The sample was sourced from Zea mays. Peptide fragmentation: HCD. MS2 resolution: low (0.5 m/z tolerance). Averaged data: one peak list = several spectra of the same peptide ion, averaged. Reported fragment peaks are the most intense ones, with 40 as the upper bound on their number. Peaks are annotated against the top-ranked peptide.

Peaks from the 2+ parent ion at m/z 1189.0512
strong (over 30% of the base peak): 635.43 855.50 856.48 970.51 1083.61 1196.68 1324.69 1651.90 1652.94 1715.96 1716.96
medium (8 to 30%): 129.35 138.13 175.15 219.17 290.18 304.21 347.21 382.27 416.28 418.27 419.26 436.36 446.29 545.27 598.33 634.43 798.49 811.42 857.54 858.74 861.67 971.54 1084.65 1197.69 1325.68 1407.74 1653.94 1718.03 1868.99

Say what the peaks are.
855.50 y9 | 1083.61 y11 | 1196.68 y12 | 970.51 y10 | 1324.69 y14 | 1715.96 y17 | 1716.96 y17 M+1 | 856.48 y9 M+1 | 635.43 y7 | 1325.68 y14 M+1 | 347.21 b4 | 858.74 y17++ | 219.17 b2 | 1084.65 y11 M+1 | 436.36 y4 | 1197.69 y12 M+1 | 971.54 y10 M+1 | 418.27 a5 or y4-H2O | 175.15 y1 | 446.29 b5 | 634.43 y13++ or a7 | 1407.74 b14 | 798.49 y8 | 304.21 y2-H2O | 290.18 b3

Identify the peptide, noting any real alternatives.
AM(ox)AGVSEPFM(ox)GALLDGYGAAGGFR [99%]